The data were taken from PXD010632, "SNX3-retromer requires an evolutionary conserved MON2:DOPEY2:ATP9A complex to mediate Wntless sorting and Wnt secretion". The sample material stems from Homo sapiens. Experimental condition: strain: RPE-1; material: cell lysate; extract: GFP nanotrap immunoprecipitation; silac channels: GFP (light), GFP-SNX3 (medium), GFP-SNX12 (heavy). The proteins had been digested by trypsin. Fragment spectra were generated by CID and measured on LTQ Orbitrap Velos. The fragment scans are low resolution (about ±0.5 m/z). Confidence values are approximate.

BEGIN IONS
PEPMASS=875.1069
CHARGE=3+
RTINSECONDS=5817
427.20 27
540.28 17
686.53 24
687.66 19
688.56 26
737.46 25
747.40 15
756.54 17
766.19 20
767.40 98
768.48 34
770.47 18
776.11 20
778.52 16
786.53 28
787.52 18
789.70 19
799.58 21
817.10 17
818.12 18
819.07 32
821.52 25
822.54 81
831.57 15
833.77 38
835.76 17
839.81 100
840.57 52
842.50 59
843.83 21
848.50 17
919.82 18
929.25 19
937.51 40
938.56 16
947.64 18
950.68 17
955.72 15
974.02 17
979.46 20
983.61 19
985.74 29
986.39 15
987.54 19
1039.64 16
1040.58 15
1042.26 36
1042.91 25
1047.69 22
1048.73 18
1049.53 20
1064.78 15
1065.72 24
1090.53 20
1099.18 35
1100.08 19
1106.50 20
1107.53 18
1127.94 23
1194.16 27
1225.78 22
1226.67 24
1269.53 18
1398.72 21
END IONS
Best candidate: ISGVALHDQGQYEC[Carbamidomethyl]QAVNIIGSQK[Label:13C(6)15N(2)]
How sure: probable
Mods: carbamidomethylation on C14 and a heavy SILAC label on K24
Calculated mass: 2622.2951 Da
Precursor error: +1.4 ppm
Bond coverage: 11 of 23
Protein: Peroxidasin homolog (PXDN, Q92626)
Residues the ladder does not order: I1-G3, V4-L6, H7-Q11, A16-V17, G21-K24
Assignments: 427.20 = y4; 540.28 = y5; 767.40 = y7; 937.51 = y9; 1065.72 = y10; 1042.26 = y18++; 789.70 = y21+++; 1106.50 = b11; 1269.53 = b12; 1398.72 = b13; 843.83 = b15++; 929.25 = b17++; 986.39 = b18++; 1099.18 = b20++; 848.50 = y8-H2O; 768.48 = y7 isotope; 938.56 = y9 isotope